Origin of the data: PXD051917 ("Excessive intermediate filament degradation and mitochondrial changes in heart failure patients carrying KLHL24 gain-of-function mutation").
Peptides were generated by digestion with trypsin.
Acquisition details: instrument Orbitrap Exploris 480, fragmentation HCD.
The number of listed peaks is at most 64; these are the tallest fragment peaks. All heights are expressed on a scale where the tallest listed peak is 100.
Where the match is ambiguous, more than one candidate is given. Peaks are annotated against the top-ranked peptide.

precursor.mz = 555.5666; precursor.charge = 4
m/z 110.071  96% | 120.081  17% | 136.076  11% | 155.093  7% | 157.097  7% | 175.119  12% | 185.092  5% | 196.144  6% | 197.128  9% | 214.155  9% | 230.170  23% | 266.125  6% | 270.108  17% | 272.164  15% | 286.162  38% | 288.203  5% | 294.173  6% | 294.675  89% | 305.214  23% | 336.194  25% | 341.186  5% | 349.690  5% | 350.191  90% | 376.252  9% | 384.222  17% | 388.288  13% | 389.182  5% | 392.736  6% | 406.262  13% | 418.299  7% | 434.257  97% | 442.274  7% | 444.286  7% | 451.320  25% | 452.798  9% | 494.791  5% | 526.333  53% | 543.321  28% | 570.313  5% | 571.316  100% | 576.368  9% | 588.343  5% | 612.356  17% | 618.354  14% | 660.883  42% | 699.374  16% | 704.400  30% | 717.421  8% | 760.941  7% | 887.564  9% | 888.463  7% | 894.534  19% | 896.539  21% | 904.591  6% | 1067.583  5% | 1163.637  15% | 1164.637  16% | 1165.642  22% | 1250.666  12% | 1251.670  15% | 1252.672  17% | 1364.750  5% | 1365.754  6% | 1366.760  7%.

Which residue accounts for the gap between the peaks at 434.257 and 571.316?
Between the peaks lies a gap of 137.059, matching histidine (H), for which the residue mass is 137.059.

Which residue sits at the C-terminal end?
K, lysine.

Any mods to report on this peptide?
Yes, namely a TMTpro tag on the N-terminus and a TMTpro tag on K14.

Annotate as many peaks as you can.
- 110.071: imm H
- 120.081: imm F
- 157.097: SP-CO internal
- 185.092: SP internal
- 266.125: HQ internal
- 270.108: PGD internal
- 286.162: b2++
- 305.214: intact tag
- 341.186: b3-H2O++
- 350.191: b3++
- 406.262: a1
- 434.257: b1
- 444.286: y5-NH3++
- 451.320: y1
- 452.798: y5++
- 526.333: y6++
- 543.321: a2
- 571.316: b2
- 612.356: y8++
- 660.883: y9++
- 699.374: b3
- 704.400: y10++
- 760.941: y11++
- 887.564: y5-NH3
- 904.591: y5

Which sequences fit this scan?
* (tmtpro)-EHQISPGDFPSLRK(tmtpro) | 99%